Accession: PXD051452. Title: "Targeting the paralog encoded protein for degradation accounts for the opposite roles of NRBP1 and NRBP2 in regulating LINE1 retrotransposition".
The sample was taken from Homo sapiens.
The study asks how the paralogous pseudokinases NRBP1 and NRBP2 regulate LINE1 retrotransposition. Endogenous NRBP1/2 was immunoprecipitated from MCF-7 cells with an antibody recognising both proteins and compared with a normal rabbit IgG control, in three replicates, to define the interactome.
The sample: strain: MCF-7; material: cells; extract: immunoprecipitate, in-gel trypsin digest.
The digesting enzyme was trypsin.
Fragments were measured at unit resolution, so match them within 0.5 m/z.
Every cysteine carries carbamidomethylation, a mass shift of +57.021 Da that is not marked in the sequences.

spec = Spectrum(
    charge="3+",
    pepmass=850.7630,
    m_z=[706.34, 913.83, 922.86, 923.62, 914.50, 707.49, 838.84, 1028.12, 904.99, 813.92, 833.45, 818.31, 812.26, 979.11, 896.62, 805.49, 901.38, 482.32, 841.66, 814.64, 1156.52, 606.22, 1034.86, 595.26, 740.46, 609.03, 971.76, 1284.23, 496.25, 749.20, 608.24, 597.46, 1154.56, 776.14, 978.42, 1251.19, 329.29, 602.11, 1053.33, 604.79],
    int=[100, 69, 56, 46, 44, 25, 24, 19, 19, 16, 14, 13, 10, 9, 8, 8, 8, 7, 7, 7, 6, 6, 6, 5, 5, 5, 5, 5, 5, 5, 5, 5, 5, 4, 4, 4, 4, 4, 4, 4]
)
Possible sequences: {"HSSGILPTFQTNLTFTVPIS(+79.97)PGR": 0.90}
Molecular formula: C112H177N30O36P | Monoisotopic mass: 2549.2679 Da | Explained intensity: 42% | Backbone bonds with an ion: 8 of 22 | Protein match: Protein capicua homolog (CIC, Q96RK0) | Position in protein: 691-713 | Protein's organism: Homo sapiens
Interpreted peaks:
329.29  y3
496.25  y4
706.34  y6
805.49  y7
1154.56  y10
978.42  y17++
482.32  b5
595.26  b6
922.86  b17++
971.76  b18++
1028.12  b19++
608.24  y6-H3PO4
740.46  b14-H2O++
813.92  b15-H2O++
818.31  p-H3PO4+++